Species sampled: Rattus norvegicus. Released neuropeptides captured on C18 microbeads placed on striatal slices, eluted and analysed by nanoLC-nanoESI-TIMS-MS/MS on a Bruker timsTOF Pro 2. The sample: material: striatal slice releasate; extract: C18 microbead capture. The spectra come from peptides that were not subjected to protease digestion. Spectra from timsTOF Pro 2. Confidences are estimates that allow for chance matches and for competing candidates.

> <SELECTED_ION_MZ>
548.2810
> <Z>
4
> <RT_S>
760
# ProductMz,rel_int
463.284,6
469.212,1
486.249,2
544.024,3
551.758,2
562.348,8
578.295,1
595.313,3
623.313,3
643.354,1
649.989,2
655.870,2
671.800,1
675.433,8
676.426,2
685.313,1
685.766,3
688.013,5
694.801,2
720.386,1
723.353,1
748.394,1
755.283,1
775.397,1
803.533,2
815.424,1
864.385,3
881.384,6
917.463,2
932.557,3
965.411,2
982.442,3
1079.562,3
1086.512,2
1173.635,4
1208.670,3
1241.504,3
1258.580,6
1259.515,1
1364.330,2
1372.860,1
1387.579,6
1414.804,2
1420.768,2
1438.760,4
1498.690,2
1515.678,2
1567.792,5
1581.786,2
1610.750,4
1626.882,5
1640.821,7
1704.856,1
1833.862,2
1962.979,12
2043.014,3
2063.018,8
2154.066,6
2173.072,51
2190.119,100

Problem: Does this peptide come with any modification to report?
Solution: No reportable modification.

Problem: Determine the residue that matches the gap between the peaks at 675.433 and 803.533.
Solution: Measured gap 128.100 versus residue mass 128.095: a match to lysine (K).

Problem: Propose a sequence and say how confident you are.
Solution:
1) KVEEHEETFEEKLVSTKK (0.99)

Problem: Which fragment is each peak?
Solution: 463.284 = y4; 469.212 = b4-NH3; 486.249 = b4; 544.024 = prec-NH3^4; 562.348 = y5; 595.313 = a5; 623.313 = b5; 675.433 = y6; 676.426 = y6 isotope; 685.313 = b11-H2O^2; 685.766 = b11-NH3^2; 688.013 = y17^3; 775.397 = y13-H2O^2; 803.533 = y7; 864.385 = b7-NH3; 881.384 = b7; 917.463 = y15^2; 932.557 = y8; 965.411 = b8-NH3; 982.442 = b8; 1208.670 = y10; 1241.504 = b10-NH3; 1258.580 = b10; 1387.579 = b11; 1420.768 = y12-H2O; 1438.760 = y12; 1498.690 = b12-NH3; 1515.678 = b12; 1567.792 = y13; 1610.750 = b13-H2O; 1704.856 = y14; 1833.862 = y15; 1962.979 = y16; 2190.119 = prec

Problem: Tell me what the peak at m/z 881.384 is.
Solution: m/z 881.384 corresponds to b7, i.e. the first 7 residues (KVEEHEE), charge 1+.

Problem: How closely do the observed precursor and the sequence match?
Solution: m/z calculated: 548.2877. Resulting error: -12.2 ppm.

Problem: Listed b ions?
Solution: b4, b5, b7, b8, b10, b11 and b12.